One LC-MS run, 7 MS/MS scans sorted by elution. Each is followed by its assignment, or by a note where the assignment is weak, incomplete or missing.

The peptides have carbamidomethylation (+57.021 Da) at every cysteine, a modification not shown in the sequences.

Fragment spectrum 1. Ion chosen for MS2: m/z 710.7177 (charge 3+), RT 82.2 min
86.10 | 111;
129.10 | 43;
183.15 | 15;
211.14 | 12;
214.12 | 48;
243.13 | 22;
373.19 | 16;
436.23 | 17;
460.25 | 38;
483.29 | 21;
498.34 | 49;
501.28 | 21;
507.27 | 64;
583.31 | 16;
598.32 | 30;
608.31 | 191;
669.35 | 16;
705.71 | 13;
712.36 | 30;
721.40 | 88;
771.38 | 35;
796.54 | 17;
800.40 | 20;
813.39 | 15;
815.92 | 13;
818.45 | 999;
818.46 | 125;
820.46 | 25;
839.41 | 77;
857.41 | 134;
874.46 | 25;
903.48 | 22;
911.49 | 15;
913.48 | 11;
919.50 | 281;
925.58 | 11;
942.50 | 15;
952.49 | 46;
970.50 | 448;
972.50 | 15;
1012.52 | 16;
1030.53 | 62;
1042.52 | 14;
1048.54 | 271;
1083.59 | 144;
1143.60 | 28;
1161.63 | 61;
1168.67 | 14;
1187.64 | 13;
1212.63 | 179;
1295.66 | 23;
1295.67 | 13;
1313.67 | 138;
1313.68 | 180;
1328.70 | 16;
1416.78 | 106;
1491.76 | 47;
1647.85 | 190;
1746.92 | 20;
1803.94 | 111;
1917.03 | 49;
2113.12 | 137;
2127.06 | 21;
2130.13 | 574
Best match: VNLGVGVYCNEEGKIPLLR (prob. 90%)
Modified residues: only the fixed ones | Theoretical neutral mass: 2129.1303 Da
Peak assignments:
86.10 | 111 Imm-L/I;
129.10 | 43 ?;
183.15 | 15 ?;
211.14 | 12 ?;
214.12 | 48 b2;
243.13 | 22 ?;
373.19 | 16 ?;
436.23 | 17 ?;
460.25 | 38 ?;
483.29 | 21 b5;
498.34 | 49 y4;
501.28 | 21 ?;
507.27 | 64 ?;
583.31 | 16 ?;
598.32 | 30 ?;
608.31 | 191 ?;
669.35 | 16 ?;
705.71 | 13 ?;
712.36 | 30 ?;
721.40 | 88 ?;
771.38 | 35 ?;
796.54 | 17 y7;
800.40 | 20 ?;
813.39 | 15 ?;
815.92 | 13 y14-NH3(2+);
818.45 | 999 ?;
818.46 | 125 ?;
820.46 | 25 ?;
839.41 | 77 ?;
857.41 | 134 ?;
874.46 | 25 ?;
903.48 | 22 ?;
911.49 | 15 ?;
913.48 | 11 ?;
919.50 | 281 ?;
925.58 | 11 y8;
942.50 | 15 ?;
952.49 | 46 ?;
970.50 | 448 ?;
972.50 | 15 ?;
1012.52 | 16 ?;
1030.53 | 62 ?;
1042.52 | 14 ?;
1048.54 | 271 ?;
1083.59 | 144 ?;
1143.60 | 28 ?;
1161.63 | 61 ?;
1168.67 | 14 y10;
1187.64 | 13 ?;
1212.63 | 179 ?;
1295.66 | 23 ?;
1295.67 | 13 ?;
1313.67 | 138 ?;
1313.68 | 180 ?;
1328.70 | 16 y11;
1416.78 | 106 ?;
1491.76 | 47 y12;
1647.85 | 190 y14;
1746.92 | 20 y15;
1803.94 | 111 y16;
1917.03 | 49 y17;
2113.12 | 137 ?;
2127.06 | 21 ?;
2130.13 | 574 precursor
Probable co-eluting peptide: GLMAKPDGSIIETPITANFR [z=3] - b4 373.19, y3 436.23, y4 507.27, y5 608.31, y6 721.40, y7 818.45, b9 857.41, y8 919.50, b10 970.50, y9 1048.54, b11 1083.59, y10 1161.63, b12 1212.63, b13 1313.67

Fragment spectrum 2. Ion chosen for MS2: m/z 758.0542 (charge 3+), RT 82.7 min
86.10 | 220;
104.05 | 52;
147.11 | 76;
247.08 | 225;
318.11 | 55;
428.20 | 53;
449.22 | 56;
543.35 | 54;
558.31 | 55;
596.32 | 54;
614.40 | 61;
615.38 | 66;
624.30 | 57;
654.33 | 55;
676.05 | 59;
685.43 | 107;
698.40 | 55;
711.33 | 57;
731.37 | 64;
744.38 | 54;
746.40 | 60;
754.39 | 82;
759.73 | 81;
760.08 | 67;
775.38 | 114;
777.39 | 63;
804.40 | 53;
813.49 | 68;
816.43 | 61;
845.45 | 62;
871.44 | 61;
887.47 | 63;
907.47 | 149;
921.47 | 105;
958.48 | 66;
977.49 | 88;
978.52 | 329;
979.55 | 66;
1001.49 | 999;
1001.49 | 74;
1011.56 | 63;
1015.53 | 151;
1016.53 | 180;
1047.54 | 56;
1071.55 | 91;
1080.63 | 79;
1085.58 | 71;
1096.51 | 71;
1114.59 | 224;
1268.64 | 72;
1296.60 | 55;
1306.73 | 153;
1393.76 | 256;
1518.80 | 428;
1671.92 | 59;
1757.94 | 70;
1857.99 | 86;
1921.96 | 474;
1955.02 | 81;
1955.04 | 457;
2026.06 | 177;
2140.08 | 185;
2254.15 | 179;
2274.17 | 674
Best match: MDAPTSYISPETYDKLTVIK (prob. 65%) or MDAPTSYLSPETYDKLTVIK (prob. 25%)
The I/L forms fit the peaks equally well.
Peak assignments for the leading candidate:
86.10 | 220 Imm-L/I;
104.05 | 52 Imm-M;
147.11 | 76 y1;
247.08 | 225 b2;
318.11 | 55 b3;
428.20 | 53 ?;
449.22 | 56 ?;
543.35 | 54 ?;
558.31 | 55 ?;
596.32 | 54 ?;
614.40 | 61 ?;
615.38 | 66 ?;
624.30 | 57 ?;
654.33 | 55 ?;
676.05 | 59 ?;
685.43 | 107 ?;
698.40 | 55 ?;
711.33 | 57 ?;
731.37 | 64 ?;
744.38 | 54 ?;
746.40 | 60 ?;
754.39 | 82 ?;
759.73 | 81 ?;
760.08 | 67 ?;
775.38 | 114 ?;
777.39 | 63 ?;
804.40 | 53 ?;
813.49 | 68 ?;
816.43 | 61 ?;
845.45 | 62 ?;
871.44 | 61 ?;
887.47 | 63 ?;
907.47 | 149 ?;
921.47 | 105 ?;
958.48 | 66 ?;
977.49 | 88 ?;
978.52 | 329 ?;
979.55 | 66 ?;
1001.49 | 999 ?;
1001.49 | 74 ?;
1011.56 | 63 ?;
1015.53 | 151 ?;
1016.53 | 180 ?;
1047.54 | 56 ?;
1071.55 | 91 ?;
1080.63 | 79 y9;
1085.58 | 71 ?;
1096.51 | 71 ?;
1114.59 | 224 ?;
1268.64 | 72 ?;
1296.60 | 55 ?;
1306.73 | 153 y11;
1393.76 | 256 y12;
1518.80 | 428 ?;
1671.92 | 59 ?;
1757.94 | 70 ?;
1857.99 | 86 y16;
1921.96 | 474 ?;
1955.02 | 81 ?;
1955.04 | 457 y17;
2026.06 | 177 y18;
2140.08 | 185 ?;
2254.15 | 179 ?;
2274.17 | 674 ?

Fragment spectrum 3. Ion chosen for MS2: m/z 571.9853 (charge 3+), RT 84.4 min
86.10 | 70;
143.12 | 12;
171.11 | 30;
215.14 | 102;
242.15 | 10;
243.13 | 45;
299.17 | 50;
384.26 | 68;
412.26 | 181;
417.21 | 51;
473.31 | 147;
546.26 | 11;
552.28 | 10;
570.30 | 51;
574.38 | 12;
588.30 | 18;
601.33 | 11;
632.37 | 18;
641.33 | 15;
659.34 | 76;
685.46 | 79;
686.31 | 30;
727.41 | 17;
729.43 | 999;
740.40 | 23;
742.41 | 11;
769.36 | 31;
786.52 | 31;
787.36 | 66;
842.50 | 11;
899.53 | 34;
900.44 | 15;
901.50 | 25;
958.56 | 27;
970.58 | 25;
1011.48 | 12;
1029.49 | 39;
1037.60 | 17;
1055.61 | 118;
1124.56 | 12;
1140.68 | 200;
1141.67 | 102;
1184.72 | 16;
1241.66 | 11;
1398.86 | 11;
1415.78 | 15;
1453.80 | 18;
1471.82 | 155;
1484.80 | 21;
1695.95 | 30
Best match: EIPTFAPGDTIVVQVK (prob. 90%)
Modified residues: none | Theoretical neutral mass: 1712.9349 Da
Peak assignments:
86.10 | 70 Imm-L/I;
143.12 | 12 ?;
171.11 | 30 ?;
215.14 | 102 a2;
242.15 | 10 ?;
243.13 | 45 b2;
299.17 | 50 ?;
384.26 | 68 ?;
412.26 | 181 ?;
417.21 | 51 internal PTFA;
473.31 | 147 y4;
546.26 | 11 ?;
552.28 | 10 ?;
570.30 | 51 b5-H2O;
574.38 | 12 ?;
588.30 | 18 b5;
601.33 | 11 ?;
632.37 | 18 ?;
641.33 | 15 b6-H2O;
659.34 | 76 b6;
685.46 | 79 y6;
686.31 | 30 ?;
727.41 | 17 y14-H2O(2+);
729.43 | 999 ?;
740.40 | 23 ?;
742.41 | 11 ?;
769.36 | 31 ?;
786.52 | 31 y7;
787.36 | 66 ?;
842.50 | 11 ?;
899.53 | 34 ?;
900.44 | 15 ?;
901.50 | 25 ?;
958.56 | 27 y9;
970.58 | 25 ?;
1011.48 | 12 b10-H2O;
1029.49 | 39 b10;
1037.60 | 17 y10-H2O;
1055.61 | 118 y10;
1124.56 | 12 b11-H2O;
1140.68 | 200 ?;
1141.67 | 102 ?;
1184.72 | 16 ?;
1241.66 | 11 b12;
1398.86 | 11 ?;
1415.78 | 15 ?;
1453.80 | 18 y14-H2O;
1471.82 | 155 y14;
1484.80 | 21 ?;
1695.95 | 30 ?

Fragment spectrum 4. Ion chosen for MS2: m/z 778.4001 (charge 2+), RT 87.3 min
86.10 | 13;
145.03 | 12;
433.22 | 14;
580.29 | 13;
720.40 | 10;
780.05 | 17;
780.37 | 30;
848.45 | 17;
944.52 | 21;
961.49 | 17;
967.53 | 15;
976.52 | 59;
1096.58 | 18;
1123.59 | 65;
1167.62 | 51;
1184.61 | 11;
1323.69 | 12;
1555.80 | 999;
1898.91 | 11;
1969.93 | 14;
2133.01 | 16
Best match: [Gln->pyro-Glu]-QALHFQQVFEVAR (prob. 90%)
Modified residues: cyclisation to pyroglutamate on the N-terminus | Theoretical neutral mass: 1554.7943 Da
Peak assignments:
86.10 | 13 Imm-L/I;
145.03 | 12 ?;
433.22 | 14 b4;
580.29 | 13 b5;
720.40 | 10 y6;
780.05 | 17 ?;
780.37 | 30 ?;
848.45 | 17 y7;
944.52 | 21 ?;
961.49 | 17 ?;
967.53 | 15 ?;
976.52 | 59 y8;
1096.58 | 18 ?;
1123.59 | 65 y9;
1167.62 | 51 ?;
1184.61 | 11 ?;
1323.69 | 12 ?;
1555.80 | 999 precursor;
1898.91 | 11 ?;
1969.93 | 14 ?;
2133.01 | 16 ?

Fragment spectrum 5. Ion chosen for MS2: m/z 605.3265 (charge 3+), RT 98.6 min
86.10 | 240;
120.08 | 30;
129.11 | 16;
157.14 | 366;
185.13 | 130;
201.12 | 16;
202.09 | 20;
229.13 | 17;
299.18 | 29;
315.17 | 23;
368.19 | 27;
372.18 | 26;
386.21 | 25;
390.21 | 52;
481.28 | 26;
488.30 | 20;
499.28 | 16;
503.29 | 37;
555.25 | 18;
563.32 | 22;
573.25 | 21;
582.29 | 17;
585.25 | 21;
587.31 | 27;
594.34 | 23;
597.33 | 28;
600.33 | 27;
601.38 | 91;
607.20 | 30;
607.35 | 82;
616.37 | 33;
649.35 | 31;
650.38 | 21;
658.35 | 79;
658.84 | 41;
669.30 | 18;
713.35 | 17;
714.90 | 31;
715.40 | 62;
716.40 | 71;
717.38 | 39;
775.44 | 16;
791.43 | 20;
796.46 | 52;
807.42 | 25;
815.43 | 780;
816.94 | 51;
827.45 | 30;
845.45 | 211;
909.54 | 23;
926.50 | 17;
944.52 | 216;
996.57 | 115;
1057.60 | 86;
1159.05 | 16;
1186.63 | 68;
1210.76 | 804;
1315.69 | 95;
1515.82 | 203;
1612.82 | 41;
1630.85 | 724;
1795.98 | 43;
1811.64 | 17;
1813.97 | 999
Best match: ALNSIEELVEDIRQGK (prob. 99%)
Modified residues: none | Theoretical neutral mass: 1812.9581 Da
Peak assignments:
86.10 | 240 Imm-L/I;
120.08 | 30 ?;
129.11 | 16 ?;
157.14 | 366 a2;
185.13 | 130 b2;
201.12 | 16 internal SI;
202.09 | 20 ?;
229.13 | 17 ?;
299.18 | 29 ?;
315.17 | 23 y3-NH3;
368.19 | 27 b4-H2O;
372.18 | 26 ?;
386.21 | 25 b4;
390.21 | 52 ?;
481.28 | 26 b5-H2O;
488.30 | 20 y4;
499.28 | 16 b5;
503.29 | 37 ?;
555.25 | 18 ?;
563.32 | 22 ?;
573.25 | 21 ?;
582.29 | 17 ?;
585.25 | 21 ?;
587.31 | 27 ?;
594.34 | 23 ?;
597.33 | 28 ?;
600.33 | 27 ?;
601.38 | 91 y5;
607.20 | 30 ?;
607.35 | 82 ?;
616.37 | 33 ?;
649.35 | 31 y11-H2O(2+);
650.38 | 21 ?;
658.35 | 79 y11(2+);
658.84 | 41 ?;
669.30 | 18 ?;
713.35 | 17 ?;
714.90 | 31 y12(2+);
715.40 | 62 ?;
716.40 | 71 y6;
717.38 | 39 ?;
775.44 | 16 ?;
791.43 | 20 ?;
796.46 | 52 ?;
807.42 | 25 ?;
815.43 | 780 y14(2+);
816.94 | 51 ?;
827.45 | 30 y7-H2O;
845.45 | 211 y7;
909.54 | 23 ?;
926.50 | 17 y8-H2O;
944.52 | 216 y8;
996.57 | 115 ?;
1057.60 | 86 y9;
1159.05 | 16 ?;
1186.63 | 68 y10;
1210.76 | 804 ?;
1315.69 | 95 y11;
1515.82 | 203 y13;
1612.82 | 41 y14-NH3;
1630.85 | 724 ?;
1795.98 | 43 ?;
1811.64 | 17 ?;
1813.97 | 999 precursor

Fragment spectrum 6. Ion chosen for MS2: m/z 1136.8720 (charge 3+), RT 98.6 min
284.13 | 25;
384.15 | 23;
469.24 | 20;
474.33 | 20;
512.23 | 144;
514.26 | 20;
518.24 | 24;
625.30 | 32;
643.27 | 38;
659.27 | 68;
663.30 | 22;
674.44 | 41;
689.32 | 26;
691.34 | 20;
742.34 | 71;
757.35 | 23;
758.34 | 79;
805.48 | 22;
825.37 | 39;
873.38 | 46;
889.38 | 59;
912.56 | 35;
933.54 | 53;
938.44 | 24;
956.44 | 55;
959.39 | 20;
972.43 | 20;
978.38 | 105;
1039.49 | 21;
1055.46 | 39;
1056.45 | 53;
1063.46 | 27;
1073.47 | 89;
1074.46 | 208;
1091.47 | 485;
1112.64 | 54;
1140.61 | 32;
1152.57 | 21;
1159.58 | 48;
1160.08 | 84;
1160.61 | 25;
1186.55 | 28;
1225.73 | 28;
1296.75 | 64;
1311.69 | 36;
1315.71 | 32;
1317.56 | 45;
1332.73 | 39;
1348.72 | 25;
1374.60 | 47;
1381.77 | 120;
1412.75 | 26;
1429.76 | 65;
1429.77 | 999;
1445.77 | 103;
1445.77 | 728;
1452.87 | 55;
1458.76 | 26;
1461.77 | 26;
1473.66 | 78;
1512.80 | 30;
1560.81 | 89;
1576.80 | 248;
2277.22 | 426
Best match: TTDVTGNCELPEGVEMVM[Oxidation]PGDNIQMTVTLIK (prob. 70%) or TTDVTGNCELPEGVEM[Oxidation]VMPGDNIQMTVTLIK (prob. 20%)
The site of the modification is ambiguous.
Peak assignments for the leading candidate:
284.13 | 25 ?;
384.15 | 23 internal PGDN;
469.24 | 20 ?;
474.33 | 20 y4;
512.23 | 144 internal PEGVE;
514.26 | 20 ?;
518.24 | 24 b5;
625.30 | 32 internal PGDNIQ;
643.27 | 38 internal PEGVEM;
659.27 | 68 ?;
663.30 | 22 ?;
674.44 | 41 y6;
689.32 | 26 b7;
691.34 | 20 ?;
742.34 | 71 ?;
757.35 | 23 ?;
758.34 | 79 ?;
805.48 | 22 y7;
825.37 | 39 ?;
873.38 | 46 ?;
889.38 | 59 ?;
912.56 | 35 ?;
933.54 | 53 y8;
938.44 | 24 ?;
956.44 | 55 ?;
959.39 | 20 ?;
972.43 | 20 ?;
978.38 | 105 b9;
1039.49 | 21 ?;
1055.46 | 39 ?;
1056.45 | 53 ?;
1063.46 | 27 ?;
1073.47 | 89 b10-H2O;
1074.46 | 208 ?;
1091.47 | 485 b10;
1112.64 | 54 ?;
1140.61 | 32 ?;
1152.57 | 21 ?;
1159.58 | 48 y21(2+);
1160.08 | 84 y21(2+) M+1;
1160.61 | 25 ?;
1186.55 | 28 ?;
1225.73 | 28 ?;
1296.75 | 64 ?;
1311.69 | 36 ?;
1315.71 | 32 ?;
1317.56 | 45 b12;
1332.73 | 39 y12;
1348.72 | 25 ?;
1374.60 | 47 b13;
1381.77 | 120 ?;
1412.75 | 26 y13-NH3;
1429.76 | 65 ?;
1429.77 | 999 y13;
1445.77 | 103 ?;
1445.77 | 728 ?;
1452.87 | 55 ?;
1458.76 | 26 ?;
1461.77 | 26 ?;
1473.66 | 78 b14;
1512.80 | 30 ?;
1560.81 | 89 ?;
1576.80 | 248 y14;
2277.22 | 426 ?

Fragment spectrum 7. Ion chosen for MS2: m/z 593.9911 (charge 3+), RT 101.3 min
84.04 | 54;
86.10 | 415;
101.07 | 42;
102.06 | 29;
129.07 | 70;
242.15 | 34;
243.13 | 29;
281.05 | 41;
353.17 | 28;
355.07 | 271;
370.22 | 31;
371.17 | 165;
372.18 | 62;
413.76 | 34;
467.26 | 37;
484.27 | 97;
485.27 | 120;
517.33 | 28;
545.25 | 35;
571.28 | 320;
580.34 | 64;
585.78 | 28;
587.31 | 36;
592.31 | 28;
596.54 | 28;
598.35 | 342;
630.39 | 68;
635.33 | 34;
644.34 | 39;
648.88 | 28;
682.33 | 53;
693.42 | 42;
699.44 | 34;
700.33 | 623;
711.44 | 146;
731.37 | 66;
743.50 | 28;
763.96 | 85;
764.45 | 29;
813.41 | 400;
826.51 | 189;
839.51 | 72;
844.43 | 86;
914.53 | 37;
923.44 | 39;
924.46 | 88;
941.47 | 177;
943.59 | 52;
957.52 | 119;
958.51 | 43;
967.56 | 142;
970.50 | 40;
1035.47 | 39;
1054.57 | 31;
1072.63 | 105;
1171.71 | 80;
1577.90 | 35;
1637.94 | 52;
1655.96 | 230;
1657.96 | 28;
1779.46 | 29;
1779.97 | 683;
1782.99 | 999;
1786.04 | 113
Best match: TQAALLLQQLESISQH (prob. 99%)
Modified residues: none | Theoretical neutral mass: 1778.9527 Da
Peak assignments:
84.04 | 54 Imm-E-H2O;
86.10 | 415 Imm-L/I;
101.07 | 42 Imm-Q;
102.06 | 29 ?;
129.07 | 70 ?;
242.15 | 34 internal LQ;
243.13 | 29 internal LE;
281.05 | 41 ?;
353.17 | 28 ?;
355.07 | 271 ?;
370.22 | 31 ?;
371.17 | 165 y3;
372.18 | 62 b4;
413.76 | 34 ?;
467.26 | 37 b5-H2O;
484.27 | 97 ?;
485.27 | 120 b5;
517.33 | 28 ?;
545.25 | 35 ?;
571.28 | 320 y5;
580.34 | 64 b6-H2O;
585.78 | 28 ?;
587.31 | 36 ?;
592.31 | 28 ?;
596.54 | 28 ?;
598.35 | 342 b6;
630.39 | 68 ?;
635.33 | 34 ?;
644.34 | 39 ?;
648.88 | 28 ?;
682.33 | 53 ?;
693.42 | 42 ?;
699.44 | 34 ?;
700.33 | 623 y6;
711.44 | 146 b7;
731.37 | 66 ?;
743.50 | 28 ?;
763.96 | 85 ?;
764.45 | 29 ?;
813.41 | 400 y7;
826.51 | 189 ?;
839.51 | 72 ?;
844.43 | 86 ?;
914.53 | 37 ?;
923.44 | 39 ?;
924.46 | 88 ?;
941.47 | 177 y8;
943.59 | 52 ?;
957.52 | 119 ?;
958.51 | 43 ?;
967.56 | 142 b9;
970.50 | 40 ?;
1035.47 | 39 ?;
1054.57 | 31 ?;
1072.63 | 105 ?;
1171.71 | 80 ?;
1577.90 | 35 ?;
1637.94 | 52 ?;
1655.96 | 230 ?;
1657.96 | 28 ?;
1779.46 | 29 ?;
1779.97 | 683 ?;
1782.99 | 999 ?;
1786.04 | 113 ?

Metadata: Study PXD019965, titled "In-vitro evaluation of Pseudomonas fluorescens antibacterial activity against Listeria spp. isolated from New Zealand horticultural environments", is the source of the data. The material is from Pseudomonas fluorescens. Pseudomonas fluorescens isolates from an apple packhouse that inhibit Listeria on solid media were profiled by whole-cell lysate proteomics to compare secretion system proteins, especially the type VI secretion system, among strains. Four strains were analysed. The sample: material: cells; medium: BHI broth; time: 24 h growth; extract: whole-cell lysate, tryptic digest. Peptides were produced with trypsin as the protease. Source instrument: TripleTOF 6600.